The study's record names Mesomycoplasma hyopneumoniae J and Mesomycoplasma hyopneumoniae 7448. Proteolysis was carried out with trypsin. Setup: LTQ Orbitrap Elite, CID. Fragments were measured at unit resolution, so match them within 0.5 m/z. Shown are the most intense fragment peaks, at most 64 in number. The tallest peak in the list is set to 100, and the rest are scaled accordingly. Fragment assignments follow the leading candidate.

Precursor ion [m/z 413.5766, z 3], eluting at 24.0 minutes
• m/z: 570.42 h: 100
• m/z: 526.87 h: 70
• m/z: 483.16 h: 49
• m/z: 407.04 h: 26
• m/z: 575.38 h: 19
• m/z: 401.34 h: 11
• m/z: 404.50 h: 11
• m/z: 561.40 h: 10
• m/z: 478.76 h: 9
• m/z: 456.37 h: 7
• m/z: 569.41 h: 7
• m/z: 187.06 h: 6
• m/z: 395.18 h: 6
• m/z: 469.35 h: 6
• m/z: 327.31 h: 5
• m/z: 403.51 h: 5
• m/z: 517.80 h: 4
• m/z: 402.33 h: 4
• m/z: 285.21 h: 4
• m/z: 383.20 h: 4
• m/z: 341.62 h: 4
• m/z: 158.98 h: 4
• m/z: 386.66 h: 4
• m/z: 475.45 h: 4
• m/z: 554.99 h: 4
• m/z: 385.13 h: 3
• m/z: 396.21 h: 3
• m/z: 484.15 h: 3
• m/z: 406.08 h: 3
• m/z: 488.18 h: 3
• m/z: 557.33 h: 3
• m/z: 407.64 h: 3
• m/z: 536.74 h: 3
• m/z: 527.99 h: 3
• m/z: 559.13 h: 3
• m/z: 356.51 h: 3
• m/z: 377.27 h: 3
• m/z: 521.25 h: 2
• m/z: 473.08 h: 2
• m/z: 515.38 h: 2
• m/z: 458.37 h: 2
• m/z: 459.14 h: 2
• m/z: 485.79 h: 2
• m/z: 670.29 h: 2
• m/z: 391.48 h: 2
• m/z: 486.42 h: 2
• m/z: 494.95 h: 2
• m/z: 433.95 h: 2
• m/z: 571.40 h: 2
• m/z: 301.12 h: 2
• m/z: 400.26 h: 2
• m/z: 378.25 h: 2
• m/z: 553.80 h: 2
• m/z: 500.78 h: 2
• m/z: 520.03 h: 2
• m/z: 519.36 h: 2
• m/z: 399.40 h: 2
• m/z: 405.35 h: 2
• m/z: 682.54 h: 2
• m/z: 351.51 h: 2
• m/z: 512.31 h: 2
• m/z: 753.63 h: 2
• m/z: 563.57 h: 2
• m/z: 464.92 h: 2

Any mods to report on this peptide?
None to report.

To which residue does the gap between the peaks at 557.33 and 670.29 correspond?
The step is 112.96; leucine or isoleucine (L/I) has residue mass 113.08 and matches it.

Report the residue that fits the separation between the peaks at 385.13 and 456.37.
The gap comes to 71.24. The residue that fits is alanine (A), residue mass 71.04.

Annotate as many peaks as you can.
187.06 b2, 377.27 y7 2+, 385.13 y3, 456.37 y4, 486.42 b5, 526.87 y10 2+, 557.33 b6, 561.40 y11-H2O 2+, 569.41 y5, 570.42 y11 2+, 670.29 b7

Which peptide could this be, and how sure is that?
1. VSDALAILAHTK (very strong)

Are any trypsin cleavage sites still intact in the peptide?
No missed cleavages.

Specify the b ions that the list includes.
b2, b5, b6 and b7.

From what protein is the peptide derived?
Large ribosomal subunit protein uL22 (rplV, Q4A8H6, Mesomycoplasma hyopneumoniae), residues 35 to 46.

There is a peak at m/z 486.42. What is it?
The ion b5 accounts for m/z 486.42: the first 5 residues (VSDAL), charge 1+.